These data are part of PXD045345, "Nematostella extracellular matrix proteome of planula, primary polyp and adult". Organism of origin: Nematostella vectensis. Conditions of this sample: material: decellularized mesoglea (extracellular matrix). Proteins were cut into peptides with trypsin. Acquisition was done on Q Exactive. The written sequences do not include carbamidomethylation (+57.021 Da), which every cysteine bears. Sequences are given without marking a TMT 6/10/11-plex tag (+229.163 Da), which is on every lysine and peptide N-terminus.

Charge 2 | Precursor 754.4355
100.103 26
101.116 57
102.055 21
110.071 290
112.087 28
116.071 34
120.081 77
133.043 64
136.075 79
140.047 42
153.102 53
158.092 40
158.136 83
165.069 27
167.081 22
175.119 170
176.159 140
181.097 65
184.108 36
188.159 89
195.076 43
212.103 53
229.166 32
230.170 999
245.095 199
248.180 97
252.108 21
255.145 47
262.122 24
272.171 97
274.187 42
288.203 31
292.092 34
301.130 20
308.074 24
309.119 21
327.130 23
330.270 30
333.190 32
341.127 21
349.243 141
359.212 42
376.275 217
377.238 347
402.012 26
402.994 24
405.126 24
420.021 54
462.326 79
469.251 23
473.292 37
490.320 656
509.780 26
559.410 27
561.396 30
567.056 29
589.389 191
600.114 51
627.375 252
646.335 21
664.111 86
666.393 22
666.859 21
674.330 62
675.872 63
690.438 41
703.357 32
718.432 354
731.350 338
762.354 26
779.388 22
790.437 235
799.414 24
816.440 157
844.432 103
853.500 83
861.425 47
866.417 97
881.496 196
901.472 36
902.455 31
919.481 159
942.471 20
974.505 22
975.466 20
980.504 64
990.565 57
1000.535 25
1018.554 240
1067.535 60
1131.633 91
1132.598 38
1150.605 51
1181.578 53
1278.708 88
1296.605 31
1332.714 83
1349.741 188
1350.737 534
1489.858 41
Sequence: FLVEYHNK (0.99)
Modified residues: only the fixed ones
Monoisotopic mass: 1506.8600 Da
Precursor mass error: -2.4 ppm
Explained intensity: 53%
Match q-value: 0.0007
Species: Nematostella vectensis
Measured neutral mass: 1506.856 Da
Peak labels: y1 376.275, y3 627.375, y4 790.437, y5 919.481, y7 1131.633, b1 377.238, b2 490.320, b3 589.389, b4 718.432, b5 881.496, b6 1018.554, b6^2 509.780, b7 1132.598, y2-NH3 473.292, y5-H2O 901.472, y5-NH3 902.455, b6-H2O 1000.535, a1 349.243, a2 462.326, a3 561.396, a4 690.438, a5 853.500, a6 990.565, imm(E) 102.055, imm(H) 110.071, imm(F) 120.081, imm(Y) 136.075, cleaved tag 230.170